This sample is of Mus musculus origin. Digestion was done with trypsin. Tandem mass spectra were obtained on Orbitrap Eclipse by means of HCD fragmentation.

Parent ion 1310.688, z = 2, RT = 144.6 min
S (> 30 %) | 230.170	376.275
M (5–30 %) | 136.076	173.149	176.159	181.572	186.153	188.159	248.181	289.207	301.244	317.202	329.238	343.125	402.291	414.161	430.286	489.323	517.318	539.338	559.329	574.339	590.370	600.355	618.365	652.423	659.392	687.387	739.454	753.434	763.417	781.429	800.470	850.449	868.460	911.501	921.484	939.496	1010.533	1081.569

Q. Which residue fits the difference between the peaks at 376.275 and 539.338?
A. A residue mass of 163.063, that of tyrosine (Y), matches the observed gap of 163.063.

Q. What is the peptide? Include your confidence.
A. {"(tmt)-SLSTYSAAALQSDLEDSLYK(tmt)": 0.99}

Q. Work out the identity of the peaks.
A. 376.275 = y1+ | 539.338 = y2+ | 652.423 = y3+ | 739.454 = y4+ | 317.202 = b1+ | 430.286 = b2+ | 517.318 = b3+ | 618.365 = b4+ | 781.429 = b5+ | 868.460 = b6+ | 939.496 = b7+ | 1010.533 = b8+ | 1081.569 = b9+ | 600.355 = b4-H2O+ | 763.417 = b5-H2O+ | 850.449 = b6-H2O+ | 921.484 = b7-H2O+ | 289.207 = a1+ | 402.291 = a2+ | 489.323 = a3+ | 590.370 = a4+ | 753.434 = a5+ | 911.501 = a7+ | 136.076 = imm. Y | 230.170 = tag ion

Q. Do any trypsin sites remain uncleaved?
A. No site was missed.

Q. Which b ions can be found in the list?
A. b1, b2, b3, b4, b5, b6, b7, b8 and b9.

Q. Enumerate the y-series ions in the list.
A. y1, y2, y3 and y4.

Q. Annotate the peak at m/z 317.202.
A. Peak m/z 317.202 -> b1+: the first residue (S), charge 1+.